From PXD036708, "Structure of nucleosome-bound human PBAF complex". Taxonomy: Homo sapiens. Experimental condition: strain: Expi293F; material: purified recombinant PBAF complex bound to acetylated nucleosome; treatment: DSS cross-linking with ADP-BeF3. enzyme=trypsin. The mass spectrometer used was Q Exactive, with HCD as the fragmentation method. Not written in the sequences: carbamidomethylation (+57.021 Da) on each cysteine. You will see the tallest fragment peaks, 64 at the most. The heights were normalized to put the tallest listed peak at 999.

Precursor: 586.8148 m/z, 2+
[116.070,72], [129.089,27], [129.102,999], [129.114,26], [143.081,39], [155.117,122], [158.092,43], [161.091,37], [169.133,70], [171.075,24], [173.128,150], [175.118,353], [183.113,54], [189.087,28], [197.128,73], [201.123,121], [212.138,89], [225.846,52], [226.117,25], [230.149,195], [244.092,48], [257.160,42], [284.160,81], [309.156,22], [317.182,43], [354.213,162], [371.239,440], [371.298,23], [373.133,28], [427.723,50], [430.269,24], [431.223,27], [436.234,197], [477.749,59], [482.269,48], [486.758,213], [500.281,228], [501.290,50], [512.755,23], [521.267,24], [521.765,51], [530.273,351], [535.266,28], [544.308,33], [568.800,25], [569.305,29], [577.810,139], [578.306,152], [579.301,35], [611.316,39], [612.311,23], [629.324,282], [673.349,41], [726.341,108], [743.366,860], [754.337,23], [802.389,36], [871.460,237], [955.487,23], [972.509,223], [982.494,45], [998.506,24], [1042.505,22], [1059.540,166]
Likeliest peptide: ISTKNEEPVR - confident
Elemental formula: C49H85N15O18
Monoisotopic mass: 1171.6197 Da
Error: -4.0 ppm
Backbone bonds with an ion: 8 of 9
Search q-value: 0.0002
Protein: SWI/SNF complex subunit SMARCC1 (SMARCC1, Q92922)
Location: 300-309
Taxon: Homo sapiens
Annotation:
ion	m/z
y1	175.118
y3	371.239
y4	500.281
y5	629.324
y6	743.366
y7	871.460
y7^2	436.234
y8	972.509
y8^2	486.758
y9	1059.540
y9^2	530.273
b2	201.123
b4	430.269
b5	544.308
b6	673.349
b7	802.389
b9	998.506
y1-NH3	158.092
y2-NH3	257.160
y3-NH3	354.213
y4-H2O	482.269
y5-H2O	611.316
y6-NH3	726.341
y7-NH3^2	427.723
y8-NH3	955.487
y8-H2O^2	477.749
y9-NH3	1042.505
y9-H2O^2	521.267
y9-NH3^2	521.765
b2-H2O	183.113
b3-H2O	284.160
a2	173.128
precursor-H2O^2	577.810
precursor-NH3^2	578.306
int ST-CO	161.091
int PV-CO	169.133
int ST-H2O	171.075
int ST	189.087
int PV	197.128
int TK-H2O	212.138
int TK	230.149
int NE	244.092
int STK	317.182
int NEE	373.133
int STKN	431.223
imm. R	129.114